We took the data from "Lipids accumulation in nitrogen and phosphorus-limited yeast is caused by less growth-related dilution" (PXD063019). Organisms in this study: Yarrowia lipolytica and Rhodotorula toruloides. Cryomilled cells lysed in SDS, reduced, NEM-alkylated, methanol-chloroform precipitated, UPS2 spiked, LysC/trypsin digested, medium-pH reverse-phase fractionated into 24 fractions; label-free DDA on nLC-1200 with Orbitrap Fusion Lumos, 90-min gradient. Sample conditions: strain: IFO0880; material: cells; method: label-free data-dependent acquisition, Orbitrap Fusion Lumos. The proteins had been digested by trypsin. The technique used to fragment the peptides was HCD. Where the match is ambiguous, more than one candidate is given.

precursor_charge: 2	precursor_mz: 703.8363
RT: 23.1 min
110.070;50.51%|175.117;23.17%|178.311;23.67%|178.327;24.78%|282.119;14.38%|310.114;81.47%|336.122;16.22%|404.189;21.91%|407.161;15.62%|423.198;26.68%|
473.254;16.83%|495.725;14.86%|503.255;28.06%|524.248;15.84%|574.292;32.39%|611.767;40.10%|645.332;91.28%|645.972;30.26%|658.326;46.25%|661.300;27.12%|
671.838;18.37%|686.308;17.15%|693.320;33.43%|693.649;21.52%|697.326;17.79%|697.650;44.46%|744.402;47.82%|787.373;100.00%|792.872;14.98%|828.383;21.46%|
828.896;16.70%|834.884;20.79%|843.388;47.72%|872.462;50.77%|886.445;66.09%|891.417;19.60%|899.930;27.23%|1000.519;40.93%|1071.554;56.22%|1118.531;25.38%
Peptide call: TSM[+15.9949]AQQVAAVNDR (99%)
Mods: oxidation on M3 | Molecular formula: C55H95N19O22S | Error: -2.8 ppm | Matched intensity: 33% | Bonds covered: 9 of 12 | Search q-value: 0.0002 | Order not fixed by the main ion series: T1-M3, N11-D12
Ion assignments: 645.33: y(6), 1071.55: y(10), 872.46: y(8), 744.40: y(7), 1000.52: y(9), 574.29: y(5), 503.26: y(4), 175.12: y(1), 404.19: y(3), 671.84: prec-CH4SO++, 336.12: b(3), 407.16: b(4)